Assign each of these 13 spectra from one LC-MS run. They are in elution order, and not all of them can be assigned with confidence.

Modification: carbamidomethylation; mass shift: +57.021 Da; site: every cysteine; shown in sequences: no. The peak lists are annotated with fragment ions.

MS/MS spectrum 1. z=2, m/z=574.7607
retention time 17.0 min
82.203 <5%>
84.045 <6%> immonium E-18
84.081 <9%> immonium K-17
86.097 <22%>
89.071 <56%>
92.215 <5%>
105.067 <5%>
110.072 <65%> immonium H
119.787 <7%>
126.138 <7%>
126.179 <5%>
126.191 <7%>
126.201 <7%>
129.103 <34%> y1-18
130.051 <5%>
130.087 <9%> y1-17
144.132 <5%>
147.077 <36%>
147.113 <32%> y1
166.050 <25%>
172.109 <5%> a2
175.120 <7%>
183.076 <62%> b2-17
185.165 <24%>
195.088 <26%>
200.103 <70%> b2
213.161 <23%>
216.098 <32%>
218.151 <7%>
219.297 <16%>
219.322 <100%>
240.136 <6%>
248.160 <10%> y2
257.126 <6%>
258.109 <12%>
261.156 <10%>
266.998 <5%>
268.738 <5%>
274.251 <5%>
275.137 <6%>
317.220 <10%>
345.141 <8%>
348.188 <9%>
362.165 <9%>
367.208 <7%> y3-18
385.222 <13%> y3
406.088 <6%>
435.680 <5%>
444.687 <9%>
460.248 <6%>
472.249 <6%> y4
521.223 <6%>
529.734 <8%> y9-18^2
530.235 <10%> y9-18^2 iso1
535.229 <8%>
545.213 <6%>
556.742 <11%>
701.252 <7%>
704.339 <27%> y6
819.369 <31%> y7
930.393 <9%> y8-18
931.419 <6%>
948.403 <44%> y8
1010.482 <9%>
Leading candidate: AQEDMTSHTK selected as M+1 (secure, 99%)

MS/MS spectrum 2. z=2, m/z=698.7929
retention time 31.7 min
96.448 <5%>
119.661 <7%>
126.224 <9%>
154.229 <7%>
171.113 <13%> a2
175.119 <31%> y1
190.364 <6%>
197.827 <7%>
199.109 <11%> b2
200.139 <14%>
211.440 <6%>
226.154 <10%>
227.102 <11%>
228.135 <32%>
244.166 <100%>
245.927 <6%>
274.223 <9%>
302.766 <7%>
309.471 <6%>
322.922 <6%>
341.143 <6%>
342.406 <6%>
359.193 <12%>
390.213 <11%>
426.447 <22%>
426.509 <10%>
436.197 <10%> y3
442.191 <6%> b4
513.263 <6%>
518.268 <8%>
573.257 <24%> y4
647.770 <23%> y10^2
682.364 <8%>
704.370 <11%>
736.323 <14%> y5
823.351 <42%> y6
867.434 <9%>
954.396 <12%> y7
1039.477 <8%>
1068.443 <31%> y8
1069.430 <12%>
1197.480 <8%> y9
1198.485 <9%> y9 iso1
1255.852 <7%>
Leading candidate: TPENMSYHCTR selected as M+1 (secure, 99%)

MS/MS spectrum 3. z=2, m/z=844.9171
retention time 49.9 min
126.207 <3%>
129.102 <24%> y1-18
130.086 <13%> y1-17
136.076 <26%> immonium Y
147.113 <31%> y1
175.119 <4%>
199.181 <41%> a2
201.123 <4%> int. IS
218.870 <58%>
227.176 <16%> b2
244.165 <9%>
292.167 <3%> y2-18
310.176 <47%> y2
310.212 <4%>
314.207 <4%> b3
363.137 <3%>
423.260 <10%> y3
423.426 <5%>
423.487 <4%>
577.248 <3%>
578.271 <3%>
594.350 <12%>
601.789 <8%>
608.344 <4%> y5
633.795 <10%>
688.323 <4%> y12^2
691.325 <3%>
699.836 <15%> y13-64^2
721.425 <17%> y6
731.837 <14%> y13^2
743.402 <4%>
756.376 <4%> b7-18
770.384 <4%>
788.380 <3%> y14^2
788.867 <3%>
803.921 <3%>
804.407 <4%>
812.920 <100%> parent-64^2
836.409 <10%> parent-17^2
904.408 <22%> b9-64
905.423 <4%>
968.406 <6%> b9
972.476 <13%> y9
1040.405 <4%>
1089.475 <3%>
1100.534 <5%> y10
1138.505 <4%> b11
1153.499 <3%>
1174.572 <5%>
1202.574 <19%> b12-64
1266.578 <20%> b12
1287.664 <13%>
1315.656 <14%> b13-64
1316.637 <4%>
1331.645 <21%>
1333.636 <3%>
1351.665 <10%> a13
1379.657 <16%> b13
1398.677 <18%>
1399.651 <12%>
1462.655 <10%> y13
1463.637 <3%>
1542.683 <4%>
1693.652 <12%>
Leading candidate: IISM[Oxidation]QQGGDLGQIYK, carrying a sodium ion in place of a proton (+21.982 Da) at an undetermined site (probable, 90%)

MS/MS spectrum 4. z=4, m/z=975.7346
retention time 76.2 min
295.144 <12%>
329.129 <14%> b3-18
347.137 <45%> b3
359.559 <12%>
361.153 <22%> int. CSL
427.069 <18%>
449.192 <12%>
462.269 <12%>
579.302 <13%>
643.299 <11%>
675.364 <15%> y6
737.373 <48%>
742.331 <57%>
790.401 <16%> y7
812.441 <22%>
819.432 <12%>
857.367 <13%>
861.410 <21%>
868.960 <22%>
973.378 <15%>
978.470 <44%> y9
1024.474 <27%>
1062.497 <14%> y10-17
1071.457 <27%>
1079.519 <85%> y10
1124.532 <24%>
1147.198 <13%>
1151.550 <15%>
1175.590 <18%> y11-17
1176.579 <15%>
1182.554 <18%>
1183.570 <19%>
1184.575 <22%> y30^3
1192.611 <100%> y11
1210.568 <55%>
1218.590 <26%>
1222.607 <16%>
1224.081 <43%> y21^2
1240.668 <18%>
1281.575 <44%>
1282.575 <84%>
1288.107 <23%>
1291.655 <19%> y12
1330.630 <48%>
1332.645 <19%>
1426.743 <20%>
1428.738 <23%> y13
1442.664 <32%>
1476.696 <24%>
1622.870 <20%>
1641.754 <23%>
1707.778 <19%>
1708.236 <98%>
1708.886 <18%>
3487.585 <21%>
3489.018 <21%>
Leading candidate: VCSLFFLDNINKPVEESYWQHVITTSDANTEIK selected as M+2 (probable, 85%)

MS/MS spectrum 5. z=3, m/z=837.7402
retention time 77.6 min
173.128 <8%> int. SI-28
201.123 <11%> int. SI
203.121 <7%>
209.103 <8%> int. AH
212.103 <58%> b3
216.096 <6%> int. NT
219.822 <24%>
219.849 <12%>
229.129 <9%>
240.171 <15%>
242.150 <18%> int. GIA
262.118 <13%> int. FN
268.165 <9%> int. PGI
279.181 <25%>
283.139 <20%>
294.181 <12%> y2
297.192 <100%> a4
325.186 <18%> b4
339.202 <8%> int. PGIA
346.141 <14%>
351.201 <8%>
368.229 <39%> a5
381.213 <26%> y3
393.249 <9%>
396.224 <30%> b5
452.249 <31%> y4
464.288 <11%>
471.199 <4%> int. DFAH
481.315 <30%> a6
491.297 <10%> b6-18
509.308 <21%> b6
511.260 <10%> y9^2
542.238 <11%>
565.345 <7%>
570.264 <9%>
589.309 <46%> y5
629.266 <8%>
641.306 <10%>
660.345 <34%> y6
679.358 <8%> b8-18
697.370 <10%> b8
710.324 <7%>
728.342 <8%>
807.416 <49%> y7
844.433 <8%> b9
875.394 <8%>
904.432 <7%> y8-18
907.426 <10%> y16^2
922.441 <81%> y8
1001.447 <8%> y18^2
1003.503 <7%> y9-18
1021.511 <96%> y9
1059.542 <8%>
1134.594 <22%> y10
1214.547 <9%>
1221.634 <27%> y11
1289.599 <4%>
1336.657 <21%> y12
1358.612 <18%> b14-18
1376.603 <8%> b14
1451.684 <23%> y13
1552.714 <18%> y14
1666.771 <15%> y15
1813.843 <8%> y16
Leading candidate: GPGIALGMFNTDDSIVDFAHASFK selected as M+1 (secure, 99%)

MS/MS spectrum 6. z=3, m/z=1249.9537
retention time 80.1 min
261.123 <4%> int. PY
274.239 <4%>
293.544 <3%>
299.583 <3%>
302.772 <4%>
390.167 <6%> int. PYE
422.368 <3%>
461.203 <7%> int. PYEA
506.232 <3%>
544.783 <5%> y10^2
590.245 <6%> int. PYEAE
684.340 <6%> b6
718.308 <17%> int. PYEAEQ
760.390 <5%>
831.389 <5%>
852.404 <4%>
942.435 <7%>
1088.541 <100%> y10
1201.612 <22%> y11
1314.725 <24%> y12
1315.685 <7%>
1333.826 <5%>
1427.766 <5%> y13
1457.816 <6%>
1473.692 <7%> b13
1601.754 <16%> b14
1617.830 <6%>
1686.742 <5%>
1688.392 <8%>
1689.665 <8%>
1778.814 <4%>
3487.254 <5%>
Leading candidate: LSAEPWPEDATLYQPYEAEQILLPENASCLAVK selected as M+2 (uncertain, 60%)

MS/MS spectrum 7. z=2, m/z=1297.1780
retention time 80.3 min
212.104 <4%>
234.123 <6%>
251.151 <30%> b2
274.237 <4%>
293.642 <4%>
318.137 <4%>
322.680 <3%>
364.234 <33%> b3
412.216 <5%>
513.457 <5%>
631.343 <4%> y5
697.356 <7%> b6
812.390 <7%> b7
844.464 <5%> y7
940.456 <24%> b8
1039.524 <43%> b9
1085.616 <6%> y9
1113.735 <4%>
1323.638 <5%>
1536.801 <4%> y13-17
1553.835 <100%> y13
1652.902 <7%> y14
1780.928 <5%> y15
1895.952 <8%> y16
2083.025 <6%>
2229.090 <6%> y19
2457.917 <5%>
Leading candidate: LHLFADDQVPEEILQNVTNQIR selected as M+1 (probable, 90%)

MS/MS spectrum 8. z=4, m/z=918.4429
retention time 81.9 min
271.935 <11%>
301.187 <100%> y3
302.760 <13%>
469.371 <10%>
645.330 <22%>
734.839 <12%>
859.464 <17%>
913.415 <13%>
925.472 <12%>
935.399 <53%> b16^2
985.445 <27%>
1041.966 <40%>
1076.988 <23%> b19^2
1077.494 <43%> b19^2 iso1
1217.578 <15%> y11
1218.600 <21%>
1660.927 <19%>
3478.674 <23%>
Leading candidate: NRDPLHFTGDLDDEDEVLAWITDDETLEIPGK selected as M+2 (uncertain, 55%)

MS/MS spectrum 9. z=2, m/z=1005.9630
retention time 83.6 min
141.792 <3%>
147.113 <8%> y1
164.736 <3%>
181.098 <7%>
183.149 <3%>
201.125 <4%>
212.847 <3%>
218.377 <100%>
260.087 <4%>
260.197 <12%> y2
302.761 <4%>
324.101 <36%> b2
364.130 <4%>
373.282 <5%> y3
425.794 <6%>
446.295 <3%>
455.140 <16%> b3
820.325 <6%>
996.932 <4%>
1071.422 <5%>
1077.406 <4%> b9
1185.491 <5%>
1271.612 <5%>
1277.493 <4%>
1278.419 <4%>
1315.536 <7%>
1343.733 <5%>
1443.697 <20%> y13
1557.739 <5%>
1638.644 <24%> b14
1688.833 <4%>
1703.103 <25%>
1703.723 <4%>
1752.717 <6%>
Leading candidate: YCMIGDSLDEAFVDLIK with a sodium ion in place of a proton (+21.982 Da); the site is not settled (probable, 90%)

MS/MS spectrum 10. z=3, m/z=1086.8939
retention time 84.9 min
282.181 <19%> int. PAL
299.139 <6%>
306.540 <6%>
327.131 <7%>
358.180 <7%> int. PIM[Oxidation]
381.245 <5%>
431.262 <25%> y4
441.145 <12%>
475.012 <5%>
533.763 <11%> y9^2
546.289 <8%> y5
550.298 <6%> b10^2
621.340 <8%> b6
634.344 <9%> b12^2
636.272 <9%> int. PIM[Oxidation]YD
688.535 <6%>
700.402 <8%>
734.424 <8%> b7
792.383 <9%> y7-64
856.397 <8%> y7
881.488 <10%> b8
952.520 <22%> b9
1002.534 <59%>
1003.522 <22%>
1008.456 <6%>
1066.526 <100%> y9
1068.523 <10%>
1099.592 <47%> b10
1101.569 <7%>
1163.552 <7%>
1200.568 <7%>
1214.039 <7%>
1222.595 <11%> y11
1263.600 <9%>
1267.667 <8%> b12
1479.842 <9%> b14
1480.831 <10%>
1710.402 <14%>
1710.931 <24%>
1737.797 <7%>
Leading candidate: LAHEIGIFAFPALVYYETGVPIM[Oxidation]YDGNLK selected as M+1 (probable, 90%)

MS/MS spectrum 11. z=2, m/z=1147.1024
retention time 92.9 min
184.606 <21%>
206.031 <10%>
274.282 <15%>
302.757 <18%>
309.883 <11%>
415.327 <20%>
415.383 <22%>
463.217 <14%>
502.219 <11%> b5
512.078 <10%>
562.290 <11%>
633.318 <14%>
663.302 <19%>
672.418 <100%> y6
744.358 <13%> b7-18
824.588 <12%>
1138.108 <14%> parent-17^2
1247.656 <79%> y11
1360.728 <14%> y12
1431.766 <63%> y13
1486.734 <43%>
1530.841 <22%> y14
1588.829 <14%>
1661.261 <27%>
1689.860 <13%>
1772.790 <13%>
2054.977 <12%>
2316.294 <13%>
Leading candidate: EAVSDFLVALTSQMQPAMLLK selected as M+1 (probable, 90%)

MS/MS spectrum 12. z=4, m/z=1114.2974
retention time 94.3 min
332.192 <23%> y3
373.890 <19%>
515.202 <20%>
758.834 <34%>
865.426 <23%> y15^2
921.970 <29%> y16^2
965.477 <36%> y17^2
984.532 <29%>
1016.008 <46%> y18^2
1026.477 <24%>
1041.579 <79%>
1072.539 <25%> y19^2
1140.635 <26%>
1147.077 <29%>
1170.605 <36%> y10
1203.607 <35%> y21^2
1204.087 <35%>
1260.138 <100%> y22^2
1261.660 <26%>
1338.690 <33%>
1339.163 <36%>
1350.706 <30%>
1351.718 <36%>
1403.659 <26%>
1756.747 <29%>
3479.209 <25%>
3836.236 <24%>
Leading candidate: EKEPIIYDGDLMDEEGVLDFLTSLEAMDLPDRIEEVNAK selected as M+2 (uncertain, 60%)

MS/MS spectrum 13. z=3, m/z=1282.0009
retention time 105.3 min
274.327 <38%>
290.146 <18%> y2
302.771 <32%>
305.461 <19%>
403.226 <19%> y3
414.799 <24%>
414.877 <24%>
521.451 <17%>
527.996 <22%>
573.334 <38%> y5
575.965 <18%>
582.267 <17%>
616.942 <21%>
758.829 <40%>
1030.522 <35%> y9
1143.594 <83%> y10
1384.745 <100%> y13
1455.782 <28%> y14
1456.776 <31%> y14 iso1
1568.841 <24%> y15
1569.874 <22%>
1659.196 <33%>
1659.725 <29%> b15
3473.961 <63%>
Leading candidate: LMVQLSQSQDDEIGDGTTGVVVLAGALLEQAEGLIDR selected as M+3 (probable, 85%)

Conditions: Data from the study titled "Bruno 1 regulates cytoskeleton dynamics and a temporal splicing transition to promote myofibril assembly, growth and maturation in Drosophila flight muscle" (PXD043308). Species sampled: Drosophila melanogaster. Sample details: material: flight muscle. Proteins were subjected to digestion with trypsin. Spectra from Q Exactive HF, fragmentation method HCD.